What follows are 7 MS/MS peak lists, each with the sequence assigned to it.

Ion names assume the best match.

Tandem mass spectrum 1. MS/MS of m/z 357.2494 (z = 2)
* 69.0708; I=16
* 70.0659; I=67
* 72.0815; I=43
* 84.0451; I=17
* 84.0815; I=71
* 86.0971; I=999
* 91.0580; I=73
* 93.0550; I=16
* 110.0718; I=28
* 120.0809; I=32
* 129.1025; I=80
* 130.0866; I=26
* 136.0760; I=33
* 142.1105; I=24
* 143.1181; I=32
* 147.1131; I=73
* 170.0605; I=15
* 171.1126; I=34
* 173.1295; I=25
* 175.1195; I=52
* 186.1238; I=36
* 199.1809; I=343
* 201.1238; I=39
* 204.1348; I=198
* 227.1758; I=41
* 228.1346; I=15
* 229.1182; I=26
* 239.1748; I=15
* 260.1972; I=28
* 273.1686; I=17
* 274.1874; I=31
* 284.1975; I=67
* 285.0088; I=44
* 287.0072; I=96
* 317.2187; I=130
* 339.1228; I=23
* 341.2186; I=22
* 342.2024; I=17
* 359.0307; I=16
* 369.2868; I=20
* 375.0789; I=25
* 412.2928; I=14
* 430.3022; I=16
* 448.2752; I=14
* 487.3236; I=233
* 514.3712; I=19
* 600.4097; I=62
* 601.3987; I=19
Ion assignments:
ion	m/z
y1	147.1131
y2	204.1348
y3	317.2187
y4	430.3022
y5	487.3236
y6	600.4097
b2	227.1758
b3	284.1975
y1-H2O	129.1025
y1-NH3	130.0866
y2-H2O	186.1238
y4-H2O	412.2928
a2	199.1809
int IG-CO	143.1181
int IG	171.1126
int GLIG	341.2186
Imm-K-NH3	84.0815
Imm-L/I	86.0971
Ranked matches:
- LIGLIGK | secure
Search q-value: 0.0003

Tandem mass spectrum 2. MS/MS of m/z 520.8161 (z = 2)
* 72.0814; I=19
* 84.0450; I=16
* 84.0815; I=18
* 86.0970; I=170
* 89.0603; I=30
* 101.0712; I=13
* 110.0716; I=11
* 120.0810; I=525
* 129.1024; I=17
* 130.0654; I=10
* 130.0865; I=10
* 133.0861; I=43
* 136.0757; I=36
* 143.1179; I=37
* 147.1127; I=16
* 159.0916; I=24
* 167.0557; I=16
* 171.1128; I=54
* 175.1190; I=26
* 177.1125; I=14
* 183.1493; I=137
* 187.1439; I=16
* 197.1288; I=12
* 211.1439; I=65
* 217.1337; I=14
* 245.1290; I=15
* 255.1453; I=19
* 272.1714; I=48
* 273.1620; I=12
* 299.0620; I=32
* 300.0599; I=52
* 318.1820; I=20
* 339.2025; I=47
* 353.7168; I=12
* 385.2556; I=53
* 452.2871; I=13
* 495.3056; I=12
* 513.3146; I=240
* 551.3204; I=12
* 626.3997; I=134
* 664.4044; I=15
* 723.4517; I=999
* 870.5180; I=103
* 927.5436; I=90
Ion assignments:
ion	m/z
y1	175.1190
y2	272.1714
y3	385.2556
y4	513.3146
y5	626.3997
y6	723.4517
y7	870.5180
y8	927.5436
b2	171.1128
b3	318.1820
y2-NH3	255.1453
y4-H2O	495.3056
y6-NH3++	353.7168
a2	143.1179
int PI-CO	183.1493
int PI	211.1439
int FP-CO	217.1337
int FP	245.1290
int PIQ	339.2025
int PIQL	452.2871
Imm-Q-NH3	84.0450
Imm-L/I	86.0970
Imm-Q	101.0712
Imm-F	120.0810
Ranked matches:
- LGFPIQLPR | secure
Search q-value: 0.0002

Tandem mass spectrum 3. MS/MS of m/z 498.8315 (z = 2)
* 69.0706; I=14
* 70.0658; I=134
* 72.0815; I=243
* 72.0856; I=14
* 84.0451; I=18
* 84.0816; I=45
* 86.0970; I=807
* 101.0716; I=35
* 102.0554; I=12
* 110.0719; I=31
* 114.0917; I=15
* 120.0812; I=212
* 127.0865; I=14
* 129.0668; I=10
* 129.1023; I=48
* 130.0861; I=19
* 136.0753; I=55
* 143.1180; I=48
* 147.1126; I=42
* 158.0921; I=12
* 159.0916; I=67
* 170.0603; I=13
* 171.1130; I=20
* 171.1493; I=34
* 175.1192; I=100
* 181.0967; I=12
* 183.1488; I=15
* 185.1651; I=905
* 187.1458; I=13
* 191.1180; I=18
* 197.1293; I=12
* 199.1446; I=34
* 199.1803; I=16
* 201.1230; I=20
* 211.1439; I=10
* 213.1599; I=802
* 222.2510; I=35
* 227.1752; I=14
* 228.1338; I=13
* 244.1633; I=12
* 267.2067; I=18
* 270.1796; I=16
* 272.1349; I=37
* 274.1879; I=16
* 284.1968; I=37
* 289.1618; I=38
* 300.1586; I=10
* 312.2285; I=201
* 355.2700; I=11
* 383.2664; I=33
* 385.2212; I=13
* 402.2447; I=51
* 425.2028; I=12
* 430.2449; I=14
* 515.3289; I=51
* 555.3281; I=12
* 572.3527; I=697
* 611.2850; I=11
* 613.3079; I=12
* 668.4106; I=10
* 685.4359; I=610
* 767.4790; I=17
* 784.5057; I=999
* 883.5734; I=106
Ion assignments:
ion	m/z
y1	175.1192
y2	289.1618
y3	402.2447
y4	515.3289
y5	572.3527
y6	685.4359
y7	784.5057
y8	883.5734
b2	213.1599
b3	312.2285
y1-NH3	158.0921
y2-NH3	272.1349
y3-NH3	385.2212
y5-NH3	555.3281
y6-NH3	668.4106
y7-NH3	767.4790
a2	185.1651
int LG-CO	143.1180
int LG	171.1130
int VV-CO	171.1493
int VV	199.1446
int LL-CO	199.1803
int LL	227.1752
int LN	228.1338
int VLG	270.1796
int LGL	284.1968
int VLGL	383.2664
Imm-V	72.0815
Imm-L/I	86.0970
Ranked matches:
- IVVLGLLNR | secure
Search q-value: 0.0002

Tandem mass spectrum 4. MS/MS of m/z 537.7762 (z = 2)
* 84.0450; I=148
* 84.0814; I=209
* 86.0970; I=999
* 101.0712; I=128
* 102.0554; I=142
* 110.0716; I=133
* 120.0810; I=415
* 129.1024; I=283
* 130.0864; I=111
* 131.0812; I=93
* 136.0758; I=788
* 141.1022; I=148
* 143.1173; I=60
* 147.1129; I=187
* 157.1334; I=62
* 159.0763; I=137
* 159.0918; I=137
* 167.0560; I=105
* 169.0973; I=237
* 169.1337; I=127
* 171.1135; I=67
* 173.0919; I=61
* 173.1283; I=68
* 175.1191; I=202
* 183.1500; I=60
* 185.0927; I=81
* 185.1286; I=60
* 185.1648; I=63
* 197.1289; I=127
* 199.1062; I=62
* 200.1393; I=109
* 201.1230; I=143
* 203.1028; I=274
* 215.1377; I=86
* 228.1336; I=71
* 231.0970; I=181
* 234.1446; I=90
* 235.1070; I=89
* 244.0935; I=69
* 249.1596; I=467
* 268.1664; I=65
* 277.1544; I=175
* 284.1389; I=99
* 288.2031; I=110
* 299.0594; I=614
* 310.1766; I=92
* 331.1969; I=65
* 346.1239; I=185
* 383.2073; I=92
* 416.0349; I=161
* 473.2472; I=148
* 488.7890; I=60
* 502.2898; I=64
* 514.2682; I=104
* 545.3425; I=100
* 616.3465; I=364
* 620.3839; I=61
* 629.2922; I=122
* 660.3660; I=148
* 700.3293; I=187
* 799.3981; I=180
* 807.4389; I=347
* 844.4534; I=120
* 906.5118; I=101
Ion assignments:
ion	m/z
y1	147.1129
y2	234.1446
y5	616.3465
y7	844.4534
b2	231.0970
b3	346.1239
y1-H2O	129.1024
y1-NH3	130.0864
a2	203.1028
int PWV	383.2073
Imm-E-H2O	84.0450
Imm-K-NH3	84.0814
Imm-L/I	86.0970
Imm-E	102.0554
Imm-W	159.0918
Ranked matches:
- TEDIPWVSK | secure
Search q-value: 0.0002

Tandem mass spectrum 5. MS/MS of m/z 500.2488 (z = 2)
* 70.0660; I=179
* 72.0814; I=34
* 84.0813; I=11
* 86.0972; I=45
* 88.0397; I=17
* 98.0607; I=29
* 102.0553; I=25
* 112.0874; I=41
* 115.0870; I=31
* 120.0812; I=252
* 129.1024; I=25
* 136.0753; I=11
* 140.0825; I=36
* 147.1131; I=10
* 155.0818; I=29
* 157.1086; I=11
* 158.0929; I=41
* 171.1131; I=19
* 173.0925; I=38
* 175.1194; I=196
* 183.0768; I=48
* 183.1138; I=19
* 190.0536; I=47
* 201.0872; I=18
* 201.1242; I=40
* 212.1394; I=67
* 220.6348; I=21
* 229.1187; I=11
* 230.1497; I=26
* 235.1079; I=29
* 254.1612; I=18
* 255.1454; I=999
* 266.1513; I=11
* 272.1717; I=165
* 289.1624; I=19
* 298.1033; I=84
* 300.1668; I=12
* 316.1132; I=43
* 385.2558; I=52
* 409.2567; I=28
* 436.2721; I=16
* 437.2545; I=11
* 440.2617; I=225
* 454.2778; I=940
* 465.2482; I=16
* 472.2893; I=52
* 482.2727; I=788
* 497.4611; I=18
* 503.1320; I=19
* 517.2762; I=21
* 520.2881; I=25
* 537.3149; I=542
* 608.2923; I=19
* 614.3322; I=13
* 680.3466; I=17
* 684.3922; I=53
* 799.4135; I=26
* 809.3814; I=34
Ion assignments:
ion	m/z
y1	175.1194
y2	272.1717
y4	440.2617
y4++	220.6348
y5	537.3149
y7	799.4135
b2	201.0872
b3	316.1132
y1-H2O	157.1086
y1-NH3	158.0929
y2-H2O	254.1612
y2-NH3	255.1454
y5-NH3	520.2881
b2-H2O	183.0768
b3-H2O	298.1033
a1	102.0553
a2	173.0925
int PPA	266.1513
Imm-P	70.0660
Imm-D	88.0397
Imm-R-NH3	112.0874
Imm-F	120.0812
Ranked matches:
- EADFPPAPR | secure
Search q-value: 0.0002

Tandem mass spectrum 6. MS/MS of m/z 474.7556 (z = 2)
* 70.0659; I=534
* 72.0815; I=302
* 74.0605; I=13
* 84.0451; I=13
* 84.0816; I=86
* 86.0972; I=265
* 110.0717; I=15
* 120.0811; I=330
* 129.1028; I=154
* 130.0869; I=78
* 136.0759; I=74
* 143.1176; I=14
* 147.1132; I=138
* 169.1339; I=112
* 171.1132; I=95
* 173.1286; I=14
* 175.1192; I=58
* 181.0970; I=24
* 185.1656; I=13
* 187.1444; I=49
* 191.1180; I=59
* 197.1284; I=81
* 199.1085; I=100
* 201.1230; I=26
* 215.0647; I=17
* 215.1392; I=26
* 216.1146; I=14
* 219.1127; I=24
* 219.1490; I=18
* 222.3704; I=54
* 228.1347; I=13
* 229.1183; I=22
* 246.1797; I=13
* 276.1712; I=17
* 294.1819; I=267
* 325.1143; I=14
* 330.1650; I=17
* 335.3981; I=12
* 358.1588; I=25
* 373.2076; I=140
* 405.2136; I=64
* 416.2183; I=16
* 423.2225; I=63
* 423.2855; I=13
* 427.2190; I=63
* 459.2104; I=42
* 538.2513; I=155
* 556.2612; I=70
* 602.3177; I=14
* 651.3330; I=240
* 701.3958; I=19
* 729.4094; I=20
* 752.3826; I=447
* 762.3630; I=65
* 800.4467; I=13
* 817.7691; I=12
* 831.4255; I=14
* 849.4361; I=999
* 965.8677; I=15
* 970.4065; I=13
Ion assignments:
ion	m/z
y1	147.1132
y2	294.1819
y3	423.2225
y4	538.2513
y5	651.3330
y6	752.3826
y7	849.4361
b2	197.1284
y1-H2O	129.1028
y1-NH3	130.0869
y2-H2O	276.1712
y3-H2O	405.2136
y7-H2O	831.4255
y7-H2O++	416.2183
a2	169.1339
int PT-CO	171.1132
int PT-H2O	181.0970
int TL-CO	187.1444
int PT	199.1085
int LD-CO	201.1230
int TL	215.1392
int LD	229.1183
int TLD	330.1650
int LDE	358.1588
int PTLD	427.2190
int TLDE	459.2104
int PTLDE	556.2612
Imm-P	70.0659
Imm-V	72.0815
Imm-T	74.0605
Imm-E-H2O	84.0451
Imm-K-NH3	84.0816
Imm-L/I	86.0972
Imm-F	120.0811
Ranked matches:
- VPTLDEFK | secure
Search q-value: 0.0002

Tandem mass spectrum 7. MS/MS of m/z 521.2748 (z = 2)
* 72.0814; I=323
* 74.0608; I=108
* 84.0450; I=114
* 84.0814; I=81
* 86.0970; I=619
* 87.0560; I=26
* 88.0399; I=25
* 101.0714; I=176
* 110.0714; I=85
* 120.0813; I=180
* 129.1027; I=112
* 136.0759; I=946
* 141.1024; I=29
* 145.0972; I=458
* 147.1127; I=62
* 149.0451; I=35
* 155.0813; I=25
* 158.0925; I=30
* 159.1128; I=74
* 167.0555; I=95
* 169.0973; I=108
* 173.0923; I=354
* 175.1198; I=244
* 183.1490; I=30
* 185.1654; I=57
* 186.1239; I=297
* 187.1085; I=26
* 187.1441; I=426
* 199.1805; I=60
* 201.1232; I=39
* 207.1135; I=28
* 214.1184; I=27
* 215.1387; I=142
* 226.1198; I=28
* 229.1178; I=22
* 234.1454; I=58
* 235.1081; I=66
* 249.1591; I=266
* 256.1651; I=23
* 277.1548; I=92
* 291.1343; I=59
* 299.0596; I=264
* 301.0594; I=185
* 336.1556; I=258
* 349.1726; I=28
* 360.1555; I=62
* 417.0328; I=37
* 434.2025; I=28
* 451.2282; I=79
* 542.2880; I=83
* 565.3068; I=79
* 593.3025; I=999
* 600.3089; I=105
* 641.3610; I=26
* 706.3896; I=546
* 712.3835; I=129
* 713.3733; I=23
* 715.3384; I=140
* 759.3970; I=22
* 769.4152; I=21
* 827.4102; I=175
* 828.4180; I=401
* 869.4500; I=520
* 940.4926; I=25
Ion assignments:
ion	m/z
y1	175.1198
y3	451.2282
y5	593.3025
y6	706.3896
y7	869.4500
y8	940.4926
b2	173.0923
b3	336.1556
y1-NH3	158.0925
y3-NH3	434.2025
b2-H2O	155.0813
a1	74.0608
a2	145.0972
int AY-CO	207.1135
int AY	235.1081
int YL-CO	249.1591
int LAA	256.1651
int YL	277.1548
Imm-E-H2O	84.0450
Imm-L/I	86.0970
Imm-F	120.0813
Imm-Y	136.0759
Ranked matches:
- TAYLAAFER | probable
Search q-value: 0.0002

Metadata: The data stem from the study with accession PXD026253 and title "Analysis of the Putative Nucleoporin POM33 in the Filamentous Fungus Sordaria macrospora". Biological source: Sordaria macrospora. Proteins were digested with trypsin. The mass spectrometer used for acquisition was Q Exactive HF. The software merged each recognised isotope cluster into one peak at charge 1.